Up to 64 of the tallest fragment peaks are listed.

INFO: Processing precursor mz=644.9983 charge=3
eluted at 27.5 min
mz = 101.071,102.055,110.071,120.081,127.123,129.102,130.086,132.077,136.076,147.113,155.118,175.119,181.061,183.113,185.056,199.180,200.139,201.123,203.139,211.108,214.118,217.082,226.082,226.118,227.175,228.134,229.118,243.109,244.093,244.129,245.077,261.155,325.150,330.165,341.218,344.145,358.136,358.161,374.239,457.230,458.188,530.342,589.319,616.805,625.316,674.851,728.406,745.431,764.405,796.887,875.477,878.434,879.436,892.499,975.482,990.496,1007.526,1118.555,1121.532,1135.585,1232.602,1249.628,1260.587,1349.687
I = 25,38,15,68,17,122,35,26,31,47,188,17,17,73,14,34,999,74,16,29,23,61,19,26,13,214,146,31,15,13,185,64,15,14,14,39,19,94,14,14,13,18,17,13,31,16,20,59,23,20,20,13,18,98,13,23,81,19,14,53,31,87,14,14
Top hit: [+57.0215]-GLIDEVNQDFTNRINK
Match probability: 70%
Competing matches: other (confidence 30%)
Measured neutral mass: 1931.973 Da
Peak assignments: 101.07 is Q immonium | 102.06 is E immonium | 120.08 is F immonium | 129.10 is y1-H2O | 130.09 is y1-NH3 | 147.11 is y1 | 199.18 is int(LI-CO) | 200.14 is a2 | 201.12 is int(ID-CO) | 214.12 is int(VN) | 217.08 is int(DE-CO) | 227.18 is int(LI) | 228.13 is b2 | 229.12 is int(ID) | 243.11 is int(NQ) | 244.09 is int(QD) | 244.13 is y2-NH3 | 245.08 is int(DE) | 261.16 is y2 | 341.22 is b3 | 344.15 is int(DEV) | 358.14 is int(NQD) | 358.16 is int(IDE) | 374.24 is y3 | 457.23 is int(IDEV) | 458.19 is int(DEVN) | 530.34 is y4 | 616.81 is y10-NH3++ | 625.32 is y10++ | 674.85 is y11++ | 728.41 is y6-NH3 | 745.43 is y6 | 796.89 is y13++ | 875.48 is y7-NH3 | 892.50 is y7 | 990.50 is y8-NH3 | 1007.53 is y8 | 1118.56 is y9-NH3 | 1135.59 is y9 | 1232.60 is y10-NH3 | 1249.63 is y10

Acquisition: Sample: Equus caballus. The peptides come from proteins digested with trypsin. Analysis was carried out on Q Exactive.